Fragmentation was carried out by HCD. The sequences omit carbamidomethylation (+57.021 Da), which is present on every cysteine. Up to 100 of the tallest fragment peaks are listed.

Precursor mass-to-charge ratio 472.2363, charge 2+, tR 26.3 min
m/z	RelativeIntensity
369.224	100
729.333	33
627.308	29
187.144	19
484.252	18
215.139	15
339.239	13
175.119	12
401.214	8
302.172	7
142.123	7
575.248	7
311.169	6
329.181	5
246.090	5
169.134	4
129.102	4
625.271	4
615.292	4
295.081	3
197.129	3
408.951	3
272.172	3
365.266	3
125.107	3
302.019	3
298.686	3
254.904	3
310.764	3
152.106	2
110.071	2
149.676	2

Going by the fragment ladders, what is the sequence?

Neutral mass 942.458 Da (precursor m/z 472.2363, 2+).

Stepping through the y ions from the C-terminus, beginning from water plus a proton (19.018):
y1 175.119: +156.101 = R
y2 272.172: +97.053 = P
y3 369.224: +97.052 = P
y4 484.252: +115.028 = D
y5 615.292: +131.040 = M
y6 729.333: +114.041 = N
Remainder from the last y ion to MH+: 214.13 = possibly L/I + T

b ladder, starting at 1.007 for a proton, read from the N-terminus:
b2 215.139: +214.132 = possibly L/I + T
b3 329.181: +114.042 = N
b5 575.248: +246.067 = possibly D + M
Difference between MH+ less water and the last b ion: 350.21 = a stretch that the mass alone does not identify

Reading, N- to C-terminus: <214.132>NMDPPR (unresolved stretches are given as masses).

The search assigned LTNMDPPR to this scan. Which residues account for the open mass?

LT weighs 214.132, for the gap of 214.132.
Its calculated mass is 942.459 Da, and the precursor gives 942.458.

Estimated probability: 0.99
Annotation: 175.119 = y1, 187.144 = a2, 197.129 = b2-H2O, 215.139 = b2, 246.090 = NM internal, 272.172 = y2, 311.169 = b3-H2O, 329.181 = b3, 369.224 = y3, 484.252 = y4, 575.248 = b5, 615.292 = y5, 729.333 = y6